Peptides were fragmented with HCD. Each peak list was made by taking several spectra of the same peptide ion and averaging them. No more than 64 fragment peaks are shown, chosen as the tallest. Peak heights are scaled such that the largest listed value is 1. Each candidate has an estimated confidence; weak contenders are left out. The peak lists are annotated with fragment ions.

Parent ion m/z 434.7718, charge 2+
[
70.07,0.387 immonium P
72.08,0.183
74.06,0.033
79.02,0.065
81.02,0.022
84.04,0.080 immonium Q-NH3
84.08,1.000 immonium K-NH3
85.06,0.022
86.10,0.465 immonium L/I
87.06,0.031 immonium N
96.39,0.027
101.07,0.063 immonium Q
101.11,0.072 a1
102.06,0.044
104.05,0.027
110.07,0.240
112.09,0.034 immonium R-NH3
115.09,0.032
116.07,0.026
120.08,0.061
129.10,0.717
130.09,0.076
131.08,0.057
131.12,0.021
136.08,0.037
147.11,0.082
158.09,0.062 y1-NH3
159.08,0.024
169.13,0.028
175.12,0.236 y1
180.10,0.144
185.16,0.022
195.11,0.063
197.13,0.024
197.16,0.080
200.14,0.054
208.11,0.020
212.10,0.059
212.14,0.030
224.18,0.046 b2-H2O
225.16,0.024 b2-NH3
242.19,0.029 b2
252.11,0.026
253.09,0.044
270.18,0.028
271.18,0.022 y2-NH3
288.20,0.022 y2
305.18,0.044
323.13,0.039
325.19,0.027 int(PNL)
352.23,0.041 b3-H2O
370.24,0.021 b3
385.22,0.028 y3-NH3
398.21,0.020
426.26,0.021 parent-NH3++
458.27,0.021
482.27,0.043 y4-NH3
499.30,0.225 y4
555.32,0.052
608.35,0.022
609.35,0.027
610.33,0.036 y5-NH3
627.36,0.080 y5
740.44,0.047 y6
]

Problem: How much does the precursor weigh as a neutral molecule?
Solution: 867.529 Da, calculated as (m/z − 1.00728) × 2.

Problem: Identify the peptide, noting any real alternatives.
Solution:
* KLQPNLR [0.99]

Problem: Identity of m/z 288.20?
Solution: The peak at m/z 288.20 is y2: the last 2 residues (LR), charge 1+.